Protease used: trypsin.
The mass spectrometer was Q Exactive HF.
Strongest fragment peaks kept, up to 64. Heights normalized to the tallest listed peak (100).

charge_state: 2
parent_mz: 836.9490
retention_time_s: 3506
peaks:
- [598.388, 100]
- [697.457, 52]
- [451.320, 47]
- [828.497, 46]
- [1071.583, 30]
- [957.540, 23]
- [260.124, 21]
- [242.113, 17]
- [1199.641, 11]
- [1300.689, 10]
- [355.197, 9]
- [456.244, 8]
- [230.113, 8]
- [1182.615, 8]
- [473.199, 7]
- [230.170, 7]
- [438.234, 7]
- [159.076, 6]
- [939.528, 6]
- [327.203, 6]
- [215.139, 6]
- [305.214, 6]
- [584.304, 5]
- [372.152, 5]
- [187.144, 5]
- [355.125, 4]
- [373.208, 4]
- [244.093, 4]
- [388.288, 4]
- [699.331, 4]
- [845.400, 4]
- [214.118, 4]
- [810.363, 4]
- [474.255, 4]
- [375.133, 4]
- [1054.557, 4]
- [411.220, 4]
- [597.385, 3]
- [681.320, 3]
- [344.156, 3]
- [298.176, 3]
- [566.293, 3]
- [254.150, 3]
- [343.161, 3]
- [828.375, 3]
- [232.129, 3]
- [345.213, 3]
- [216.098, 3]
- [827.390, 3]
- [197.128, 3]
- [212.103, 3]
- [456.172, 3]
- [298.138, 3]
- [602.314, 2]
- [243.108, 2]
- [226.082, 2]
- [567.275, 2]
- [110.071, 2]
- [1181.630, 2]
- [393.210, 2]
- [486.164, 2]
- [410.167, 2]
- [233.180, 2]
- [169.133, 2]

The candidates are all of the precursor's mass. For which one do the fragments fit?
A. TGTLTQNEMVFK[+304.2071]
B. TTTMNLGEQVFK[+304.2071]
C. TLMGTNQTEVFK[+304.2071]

It is A, TGTLTQNEMVFK[+304.2071].

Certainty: confident, 99%
Matched peaks: 451.32 (y1), 598.39 (y2), 697.46 (y3), 828.50 (y4), 957.54 (y5), 1071.58 (y6), 1199.64 (y7), 1300.69 (y8), 159.08 (b2), 260.12 (b3), 373.21 (b4), 474.26 (b5), 602.31 (b6), 845.40 (b8), 939.53 (y5-H2O), 1054.56 (y6-NH3), 1181.63 (y7-H2O), 1182.62 (y7-NH3), 242.11 (b3-H2O), 355.20 (b4-H2O), 456.24 (b5-H2O), 584.30 (b6-H2O), 699.33 (b7-NH3), 827.39 (b8-H2O), 828.38 (b8-NH3), 232.13 (a3), 345.21 (a4), 187.14 (int TL-CO), 197.13 (int TL-H2O), 212.10 (int TQ-H2O), 215.14 (int TL), 216.10 (int NE-CO), 226.08 (int NE-H2O), 230.11 (int TQ), 243.11 (int QN), 244.09 (int NE), 344.16 (int TQN), 372.15 (int QNE), 375.13 (int NEM), 473.20 (int TQNE), 305.21 (intact tag)